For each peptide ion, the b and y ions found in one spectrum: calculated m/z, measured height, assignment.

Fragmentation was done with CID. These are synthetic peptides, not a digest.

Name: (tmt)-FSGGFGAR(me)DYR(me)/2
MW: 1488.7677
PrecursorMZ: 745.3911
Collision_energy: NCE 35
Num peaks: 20
352.198 63 y2
377.239 2 b1
464.271 2 b2
467.225 2 y3
521.292 2 b3
569.796 4 b9(2+)
578.314 2 b4
637.342 1 y4
651.327 4 b10(2+)
708.379 40 y5
725.382 2 b5
765.400 1 y6
782.403 1 b6
853.441 2 b7
912.469 3 y7
969.490 3 y8
1023.557 4 b8
1113.544 2 y10
1138.584 100 b9
1301.648 10 b10

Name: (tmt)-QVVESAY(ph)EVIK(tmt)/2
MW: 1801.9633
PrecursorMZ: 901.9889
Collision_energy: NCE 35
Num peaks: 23
358.229 48 b1
376.276 100 y1
457.297 75 b2
489.360 36 y2
556.366 63 b3
588.428 25 y3
624.310 3 y8(2+)
673.844 4 y9(2+)
685.408 89 b4
717.471 11 y4
723.378 1 y10(2+)
772.440 25 b5
843.477 45 b6
960.500 18 y5
1031.538 29 y6
1086.507 10 b7
1118.570 79 y7
1215.550 26 b8
1247.612 14 y8
1314.618 39 b9
1346.681 47 y9
1427.702 64 b10
1445.749 36 y10

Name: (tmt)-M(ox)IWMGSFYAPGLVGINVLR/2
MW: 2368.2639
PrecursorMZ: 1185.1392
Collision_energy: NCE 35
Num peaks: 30
377.206 4 b1
490.290 6 b2
501.314 4 y4
614.398 2 y5
671.420 14 y6
676.369 8 b3
770.488 8 y7
807.409 9 b4
847.458 1 y16(2+)
864.431 5 b5
883.572 2 y8
940.594 5 y9
951.463 6 b6
997.040 1 y18(2+)
1037.647 100 y10
1098.531 7 b7
1108.684 37 y11
1261.595 16 b8
1271.747 30 y12
1332.632 30 b9
1418.815 16 y13
1486.706 1 b11
1505.848 13 y14
1562.869 42 y15
1599.790 3 b12
1693.909 23 y16
1698.859 4 b13
1868.964 1 b15
1879.989 19 y17
1993.073 8 y18

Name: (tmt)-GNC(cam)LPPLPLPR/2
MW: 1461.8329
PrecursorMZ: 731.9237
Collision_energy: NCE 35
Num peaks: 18
272.172 5 y2
287.192 2 b1
401.235 5 b2
482.309 16 y4
531.810 1 y9(2+)
561.265 33 b3
595.393 2 y5
674.349 67 b4
692.445 10 y6
771.402 8 b5
789.498 100 y7
902.582 12 y8
981.539 35 b7
1062.613 10 y9
1078.592 1 b8
1176.656 5 y10
1191.676 20 b9
1288.729 3 b10

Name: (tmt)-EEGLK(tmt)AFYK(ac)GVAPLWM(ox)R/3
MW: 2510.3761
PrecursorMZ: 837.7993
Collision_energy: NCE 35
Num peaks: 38
359.213 6 b1
359.689 2 y5(2+)
444.742 1 y7(2+)
473.252 2 y8(2+)
488.255 9 b2
508.234 20 y3
543.832 18 b6(2+)
545.277 4 b3
617.366 48 b7(2+)
621.318 2 y4
639.837 1 y10(2+)
658.361 5 b4
698.897 47 b8(2+)
713.371 2 y11(2+)
718.370 20 y5
783.950 88 b9(2+)
789.408 16 y6
812.461 32 b10(2+)
861.995 70 b11(2+)
888.476 6 y7
897.514 100 b12(2+)
927.518 7 y13(2+)
945.497 20 y8
984.061 2 y14(2+)
1002.582 21 b14(2+)
1012.571 14 y15(2+)
1015.619 4 b5
1077.093 4 y16(2+)
1086.656 4 b6
1095.622 6 b15(2+)
1115.603 8 y9
1169.140 5 b16(2+)
1233.724 4 b7
1278.666 6 y10
1396.788 2 b8
1425.735 1 y11
1566.893 2 b9
1794.020 1 b12

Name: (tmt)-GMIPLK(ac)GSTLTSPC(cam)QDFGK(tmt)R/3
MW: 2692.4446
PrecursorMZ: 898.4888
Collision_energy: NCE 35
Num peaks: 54
287.192 5 b1
368.737 24 y4(2+)
418.232 22 b2
426.250 2 y5(2+)
456.283 6 b6(2+)
484.794 6 b7(2+)
490.280 2 y6(2+)
528.310 3 b8(2+)
531.316 37 b3
532.377 8 y2
570.295 6 y7(2+)
578.833 2 b9(2+)
589.398 4 y3
618.821 10 y8(2+)
628.369 3 b4
635.376 2 b10(2+)
662.337 10 y9(2+)
685.899 3 b11(2+)
712.861 14 y10(2+)
729.415 2 b12(2+)
736.467 15 y4
741.453 13 b5
769.403 8 y11(2+)
777.942 2 b13(2+)
819.927 9 y12(2+)
851.494 5 y5
857.957 31 b14(2+)
863.443 6 y13(2+)
911.559 12 b6
921.986 2 b15(2+)
968.580 9 b7
977.007 12 y15(2+)
979.552 4 y6
1033.549 2 y16(2+)
1053.034 2 b17(2+)
1055.612 7 b8
1081.545 2 b18(2+)
1082.075 100 y17(2+)
1138.617 14 y18(2+)
1139.583 9 y7
1156.660 5 b9
1204.137 3 y19(2+)
1236.636 34 y8
1260.174 10 b19(2+)
1269.744 55 b10
1323.668 13 y9
1370.792 4 b11
1424.715 9 y10
1457.823 3 b12
1537.799 3 y11
1638.847 5 y12
1714.907 2 b14
1782.901 3 y14
1957.992 5 b16